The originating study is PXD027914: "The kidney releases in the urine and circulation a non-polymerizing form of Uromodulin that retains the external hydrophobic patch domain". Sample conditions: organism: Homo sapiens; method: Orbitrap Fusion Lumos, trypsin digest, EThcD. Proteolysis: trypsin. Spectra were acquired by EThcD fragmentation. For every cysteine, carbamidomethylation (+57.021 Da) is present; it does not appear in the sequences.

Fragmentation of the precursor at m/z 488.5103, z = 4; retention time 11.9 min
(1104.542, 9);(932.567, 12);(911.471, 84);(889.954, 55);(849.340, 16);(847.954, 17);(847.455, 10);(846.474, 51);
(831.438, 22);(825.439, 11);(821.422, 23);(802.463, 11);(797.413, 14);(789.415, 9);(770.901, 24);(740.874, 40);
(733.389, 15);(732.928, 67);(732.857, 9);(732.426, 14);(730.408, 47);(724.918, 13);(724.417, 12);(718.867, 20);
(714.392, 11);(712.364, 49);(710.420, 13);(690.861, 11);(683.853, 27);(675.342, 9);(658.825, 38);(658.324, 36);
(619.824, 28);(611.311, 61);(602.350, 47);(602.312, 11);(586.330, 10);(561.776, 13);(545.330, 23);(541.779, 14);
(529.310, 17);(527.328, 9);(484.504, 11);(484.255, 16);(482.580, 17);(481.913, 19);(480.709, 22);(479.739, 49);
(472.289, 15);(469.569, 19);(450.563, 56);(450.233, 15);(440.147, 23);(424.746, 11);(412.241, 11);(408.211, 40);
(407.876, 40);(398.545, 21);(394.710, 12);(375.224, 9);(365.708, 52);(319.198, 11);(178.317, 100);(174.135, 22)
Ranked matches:
1. RHTKPNPM(ox)SGVQGGIVEK - 0.99
Calculated monoisotopic mass: 1950.0105 Da
Explained intensity: 62%
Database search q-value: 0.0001
Precursor neutral mass: 1950.012 Da
Residues whose order the peaks leave open: K4-P5, N6-P7, M8-S9, V16-E17
Labelled peaks: 174.135 is c1, 319.198 is c5²⁺, 365.708 is y7²⁺, 375.224 is y3, 407.876 is b11³⁺, 408.211 is b11³⁺ M+1, 412.241 is c3, 424.746 is c7²⁺, 450.563 is b12³⁺, 469.569 is b13³⁺, 472.289 is z4, 484.255 is precursor-NH3⁴⁺, 484.504 is precursor-NH3⁴⁺ M+1, 529.310 is z5, 541.779 is c9²⁺, 545.330 is y5, 561.776 is b10²⁺, 586.330 is z6, 602.312 is b17³⁺, 602.350 is y6, 611.311 is b11²⁺, 619.824 is c11²⁺, 658.324 is z13²⁺, 658.825 is z13²⁺ M+1, 675.342 is b12²⁺, 683.853 is c12²⁺, 712.364 is c13²⁺, 714.392 is z7, 730.408 is y7, 740.874 is c14²⁺, 770.901 is z15²⁺, 797.413 is c15²⁺, 821.422 is z16²⁺, 889.954 is z17²⁺, 911.471 is c17²⁺, 1104.542 is z11